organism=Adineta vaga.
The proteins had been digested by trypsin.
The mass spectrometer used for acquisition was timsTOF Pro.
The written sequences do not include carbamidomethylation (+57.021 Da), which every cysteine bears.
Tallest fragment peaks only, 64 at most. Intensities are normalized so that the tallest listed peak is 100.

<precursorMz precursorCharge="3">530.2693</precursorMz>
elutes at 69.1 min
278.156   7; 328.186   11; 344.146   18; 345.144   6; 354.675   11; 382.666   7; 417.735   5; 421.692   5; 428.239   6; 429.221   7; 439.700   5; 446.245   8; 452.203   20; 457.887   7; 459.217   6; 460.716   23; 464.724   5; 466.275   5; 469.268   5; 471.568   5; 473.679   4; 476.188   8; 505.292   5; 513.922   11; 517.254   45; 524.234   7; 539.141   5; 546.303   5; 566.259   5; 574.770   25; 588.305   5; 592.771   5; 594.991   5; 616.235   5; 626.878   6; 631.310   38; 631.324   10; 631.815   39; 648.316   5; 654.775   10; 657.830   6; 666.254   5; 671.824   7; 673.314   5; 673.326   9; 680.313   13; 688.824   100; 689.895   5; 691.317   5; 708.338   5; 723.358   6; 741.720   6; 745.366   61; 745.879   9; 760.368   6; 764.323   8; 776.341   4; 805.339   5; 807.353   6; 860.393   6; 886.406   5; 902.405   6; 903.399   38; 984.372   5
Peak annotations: 446.245 (y3 +RDR); 708.338 (y5 +FD); 354.675 (y5^2); 460.716 (y7^2 +PD); 517.254 (y8^2 +L); 574.770 (y9^2 +D); 631.310 (y10^2 +I); 688.824 (y11^2 +D); 745.366 (y12^2 +L); 328.186 (b3 +VLD); 428.239 (y3-18); 429.221 (y3-17); 691.317 (y5-17); 902.405 (y7-18); 903.399 (y7-17); 452.203 (y7-17^2); 566.259 (y9-17^2); 680.313 (y11-17^2); 344.146 (internal DID); 631.815 (y10^2 M+1)
Peptide call: VLDIDLPDFDRDR
Probability correct: 99%
Mods: none; Calculated mass: 1587.7893 Da; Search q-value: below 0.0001